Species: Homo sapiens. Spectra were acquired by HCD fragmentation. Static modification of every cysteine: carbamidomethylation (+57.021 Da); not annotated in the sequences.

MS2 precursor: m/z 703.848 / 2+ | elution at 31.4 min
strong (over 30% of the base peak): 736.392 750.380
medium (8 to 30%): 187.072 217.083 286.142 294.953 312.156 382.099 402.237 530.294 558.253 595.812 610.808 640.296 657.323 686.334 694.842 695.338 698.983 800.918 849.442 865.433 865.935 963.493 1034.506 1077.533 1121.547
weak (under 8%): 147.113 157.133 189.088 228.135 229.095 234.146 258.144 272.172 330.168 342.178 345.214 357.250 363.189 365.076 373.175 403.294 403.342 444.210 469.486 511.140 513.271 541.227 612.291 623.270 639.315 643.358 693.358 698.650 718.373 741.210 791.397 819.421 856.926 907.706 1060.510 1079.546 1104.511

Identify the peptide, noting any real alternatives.
1. DTLNNVGYQGPTK, 0.99

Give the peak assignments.
- y1, 147.113
- y3, 345.214
- y4, 402.237
- y5, 530.294
- y6, 693.358
- y7, 750.380
- y8, 849.442
- y9, 963.493
- y10, 1077.533
- y11++, 595.812
- b2, 217.083
- b3, 330.168
- b4, 444.210
- b5, 558.253
- b6, 657.323
- y5-NH3, 513.271
- y10-NH3, 1060.510
- b3-H2O, 312.156
- b5-NH3, 541.227
- b6-H2O, 639.315
- b6-NH3, 640.296
- a2, 189.088
- prec-H2O++, 694.842
- prec-NH3++, 695.338
- internal-LN, 228.135
- internal-NN, 229.095
- internal-LNN, 342.178

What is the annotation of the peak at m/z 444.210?
m/z 444.210 is labelled b4, which refers to the first 4 residues (DTLN), charge 1+.

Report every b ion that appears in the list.
b2, b3, b4, b5 and b6.

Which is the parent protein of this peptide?
Leucine-rich repeat flightless-interacting protein 1 (LRRFIP1, Q32MZ4), residues 267 to 279.

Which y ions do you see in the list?
y1, y3, y4, y5, y6, y7, y8, y9, y10 and y11.